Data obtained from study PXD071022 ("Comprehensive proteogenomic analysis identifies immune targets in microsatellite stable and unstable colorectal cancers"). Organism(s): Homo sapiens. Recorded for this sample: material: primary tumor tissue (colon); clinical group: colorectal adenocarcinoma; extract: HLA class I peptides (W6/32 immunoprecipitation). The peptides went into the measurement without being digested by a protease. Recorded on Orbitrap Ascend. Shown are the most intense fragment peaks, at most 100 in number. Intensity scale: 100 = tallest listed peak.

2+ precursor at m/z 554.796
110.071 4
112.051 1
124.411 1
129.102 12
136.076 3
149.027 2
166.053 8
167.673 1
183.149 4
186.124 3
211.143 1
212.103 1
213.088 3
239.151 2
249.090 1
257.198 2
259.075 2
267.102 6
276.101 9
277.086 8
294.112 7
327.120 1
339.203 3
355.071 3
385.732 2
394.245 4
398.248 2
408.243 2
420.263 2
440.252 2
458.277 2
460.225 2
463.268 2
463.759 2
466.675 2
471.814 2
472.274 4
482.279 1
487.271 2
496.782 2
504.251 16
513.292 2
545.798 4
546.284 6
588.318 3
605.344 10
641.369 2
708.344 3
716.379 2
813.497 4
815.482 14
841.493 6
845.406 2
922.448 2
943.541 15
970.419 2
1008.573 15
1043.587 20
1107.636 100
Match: KKYGQPIQM(ox)
P(correct): 0.99
Other possibilities: n/a
Molecular formula: C49H81N13O14S
Theoretical neutral mass: 1107.5747 Da
Matched intensity: 35%
Order not fixed by the main ion series: G4-Q5, P6-I7
Explained peaks:
ion	m/z
Imm-Y	136.076
y1	166.053
b2	257.198
y2-H2O	276.101
y2-NH3	277.086
y2	294.112
internal QPI	339.203
b7++	408.243
b3	420.263
y4-CH4SO	440.252
b8-H2O++	463.268
b8-NH3++	463.759
b8++	472.274
y4	504.251
parent-H2O++	545.798
parent-NH3++	546.284
b5-NH3	588.318
b5	605.344
b7	815.482
b8	943.541